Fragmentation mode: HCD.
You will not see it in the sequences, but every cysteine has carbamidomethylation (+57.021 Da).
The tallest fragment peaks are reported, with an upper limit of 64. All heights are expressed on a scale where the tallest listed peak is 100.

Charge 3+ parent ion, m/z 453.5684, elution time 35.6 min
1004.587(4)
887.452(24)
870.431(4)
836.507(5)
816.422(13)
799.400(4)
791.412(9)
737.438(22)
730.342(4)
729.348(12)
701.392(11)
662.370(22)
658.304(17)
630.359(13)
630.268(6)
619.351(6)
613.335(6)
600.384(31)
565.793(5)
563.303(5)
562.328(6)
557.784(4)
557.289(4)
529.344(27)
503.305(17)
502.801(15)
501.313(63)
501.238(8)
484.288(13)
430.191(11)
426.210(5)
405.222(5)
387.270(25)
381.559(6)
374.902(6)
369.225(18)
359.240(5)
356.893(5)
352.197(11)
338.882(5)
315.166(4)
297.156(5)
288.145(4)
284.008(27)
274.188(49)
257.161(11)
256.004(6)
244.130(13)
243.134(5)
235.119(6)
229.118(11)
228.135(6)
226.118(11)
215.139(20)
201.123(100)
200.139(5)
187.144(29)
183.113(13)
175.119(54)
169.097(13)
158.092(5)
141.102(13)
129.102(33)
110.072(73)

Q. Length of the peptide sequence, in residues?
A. 12 residues in total.

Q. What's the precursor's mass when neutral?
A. Neutral mass: 1357.683 Da; formula: (m/z − 1.00728) × 3.

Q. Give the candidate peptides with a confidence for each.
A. DLDKADAENIVR - confident, 99%

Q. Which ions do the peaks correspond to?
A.
158.092: y1-NH3
175.119: y1
200.139: internal KA
201.123: a2
228.135: internal NI
229.118: b2
244.130: internal DK
257.161: y2-NH3
274.188: y2
315.166: internal DKA
387.270: y3
430.191: internal DKAD
484.288: y4-NH3
501.313: y4
565.793: y10^2
613.335: y5-NH3
630.359: y5
658.304: b6
701.392: y6
729.348: b7
799.400: y7-NH3
816.422: y7
870.431: y8-NH3
887.452: y8

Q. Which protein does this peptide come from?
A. Glucokinase regulatory protein (GCKR, Q14397), residues 40 to 51.

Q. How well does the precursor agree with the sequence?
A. The expected m/z is 453.5685, making the error -0.3 ppm.